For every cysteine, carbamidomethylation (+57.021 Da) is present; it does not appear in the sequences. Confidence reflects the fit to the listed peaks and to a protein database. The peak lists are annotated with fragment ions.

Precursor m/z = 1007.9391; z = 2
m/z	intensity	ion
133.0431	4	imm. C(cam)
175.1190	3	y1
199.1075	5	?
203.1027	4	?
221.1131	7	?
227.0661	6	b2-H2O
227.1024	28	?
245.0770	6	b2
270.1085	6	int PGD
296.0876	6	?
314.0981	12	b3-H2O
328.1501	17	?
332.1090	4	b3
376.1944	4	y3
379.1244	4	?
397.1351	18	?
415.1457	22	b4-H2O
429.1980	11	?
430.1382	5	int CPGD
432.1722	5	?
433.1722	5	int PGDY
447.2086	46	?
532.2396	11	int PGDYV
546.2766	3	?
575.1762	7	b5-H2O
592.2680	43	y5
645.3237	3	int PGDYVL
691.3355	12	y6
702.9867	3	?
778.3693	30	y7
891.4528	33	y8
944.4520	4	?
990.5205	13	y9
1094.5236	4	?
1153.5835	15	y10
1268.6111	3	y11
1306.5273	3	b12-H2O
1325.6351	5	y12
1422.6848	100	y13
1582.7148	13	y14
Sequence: [+42.0106]-DSSTCPGDYVLSVSENSR
Conf.: high, 85%
Theoretical neutral mass: 2013.8586 Da | Explained intensity: 69% | Cleavages seen: 14 of 17 | Protein match: Crk-like protein (CRKL, P46109) | Protein positions: 40-57 | Order taken from the database: D1-S2, S14-E15, N16-S17

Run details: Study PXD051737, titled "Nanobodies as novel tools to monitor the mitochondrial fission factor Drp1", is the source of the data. Organism(s): Homo sapiens. Sample details: strain: U2OS; material: cell lysate pull-down (bound fraction); extract: nanotrap immunoprecipitation. Proteolytic enzyme: trypsin. Source instrument: Q Exactive HF. Fragments with a clear isotope pattern were recalculated as singly charged ions.